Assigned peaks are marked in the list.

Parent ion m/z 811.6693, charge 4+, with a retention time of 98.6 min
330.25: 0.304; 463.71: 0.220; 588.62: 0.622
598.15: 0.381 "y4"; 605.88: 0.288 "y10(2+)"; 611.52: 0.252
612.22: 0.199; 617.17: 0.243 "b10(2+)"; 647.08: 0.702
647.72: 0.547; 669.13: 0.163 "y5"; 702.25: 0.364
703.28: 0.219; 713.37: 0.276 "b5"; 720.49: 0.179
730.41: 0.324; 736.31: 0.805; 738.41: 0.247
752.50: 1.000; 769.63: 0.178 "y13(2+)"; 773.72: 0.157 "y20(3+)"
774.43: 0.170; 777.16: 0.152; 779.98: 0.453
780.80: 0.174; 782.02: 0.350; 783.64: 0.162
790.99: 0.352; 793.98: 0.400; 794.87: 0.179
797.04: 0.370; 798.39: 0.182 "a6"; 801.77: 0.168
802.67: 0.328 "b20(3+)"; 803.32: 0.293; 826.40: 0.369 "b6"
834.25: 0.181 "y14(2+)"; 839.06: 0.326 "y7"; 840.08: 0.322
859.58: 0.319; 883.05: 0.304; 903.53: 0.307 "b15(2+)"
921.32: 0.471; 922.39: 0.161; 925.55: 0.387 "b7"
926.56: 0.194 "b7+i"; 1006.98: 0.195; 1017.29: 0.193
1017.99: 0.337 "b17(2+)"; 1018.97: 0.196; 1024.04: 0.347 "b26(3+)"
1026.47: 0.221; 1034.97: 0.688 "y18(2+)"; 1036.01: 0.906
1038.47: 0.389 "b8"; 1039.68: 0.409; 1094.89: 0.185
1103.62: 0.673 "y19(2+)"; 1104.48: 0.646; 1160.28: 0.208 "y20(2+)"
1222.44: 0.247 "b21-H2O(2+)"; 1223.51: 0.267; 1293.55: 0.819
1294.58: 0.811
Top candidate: [TMT6plex]-VTSPVLVIHGTEDEVIDFSHGLAMYER
Conf.: 99%
Molecular formula: C142[13C]4H228N35[15N]O45S
Calculated mass: 3242.6485 Da
Intensity explained: 30%
Bonds covered: 14 of 26
Protein: Alpha/beta hydrolase domain-containing protein 17C (Abhd17c, Q8VCV1)
Location: 255-281
Organism: Mus musculus
Measured neutral mass: 3242.648 Da
Residues the ladder does not order: V1-V5, T11-D13, I16-D17, F18-H20, G21-L22, M24-E26

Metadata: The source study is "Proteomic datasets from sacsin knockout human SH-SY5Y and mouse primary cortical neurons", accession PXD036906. This sample is of Mus musculus origin. Proteins were cut into peptides with trypsin. The spectra were recorded with CID fragmentation. Fragments were measured at unit resolution, so match them within 0.5 m/z.